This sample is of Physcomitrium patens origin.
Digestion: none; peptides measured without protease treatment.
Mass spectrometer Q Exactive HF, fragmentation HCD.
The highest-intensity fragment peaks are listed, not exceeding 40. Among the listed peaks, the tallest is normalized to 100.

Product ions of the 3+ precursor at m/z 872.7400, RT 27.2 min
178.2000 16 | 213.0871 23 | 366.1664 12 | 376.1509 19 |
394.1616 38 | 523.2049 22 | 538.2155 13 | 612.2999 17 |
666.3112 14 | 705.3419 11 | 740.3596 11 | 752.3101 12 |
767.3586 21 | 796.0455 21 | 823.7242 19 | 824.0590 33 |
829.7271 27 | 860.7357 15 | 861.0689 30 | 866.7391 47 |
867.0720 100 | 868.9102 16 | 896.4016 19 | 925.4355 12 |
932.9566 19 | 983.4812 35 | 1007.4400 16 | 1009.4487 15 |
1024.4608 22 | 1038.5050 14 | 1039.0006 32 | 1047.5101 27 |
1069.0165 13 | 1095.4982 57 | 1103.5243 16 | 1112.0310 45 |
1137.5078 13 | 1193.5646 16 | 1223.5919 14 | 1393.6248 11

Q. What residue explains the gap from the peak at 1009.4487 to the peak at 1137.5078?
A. The spacing of 128.0591 matches glutamine (Q), whose residue mass is 128.0586.

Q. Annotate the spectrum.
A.
213.0871: b2-H2O
366.1664: a3
376.1509: b3-H2O
394.1616: b3
523.2049: b4
538.2155: y5
612.2999: y11 2+
666.3112: y6
740.3596: y14 2+
752.3101: b6
767.3586: y7
796.0455: y21 3+
829.7271: y22 3+
866.7391: prec-H2O 3+
867.0720: prec-NH3 3+
868.9102: y16 2+
896.4016: y8
925.4355: b16 2+
932.9566: y17 2+
983.4812: y18 2+
1007.4400: y9-NH3
1009.4487: b8
1024.4608: y9
1038.5050: y19-H2O 2+
1039.0006: y19-NH3 2+
1047.5101: y19 2+
1095.4982: y10
1103.5243: y20-NH3 2+
1112.0310: y20 2+
1137.5078: b9
1193.5646: y21 2+
1223.5919: y11
1393.6248: b12

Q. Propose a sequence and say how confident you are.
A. (+42.01)-STYEQTKEQAGQKAQETKGFGEE - 99%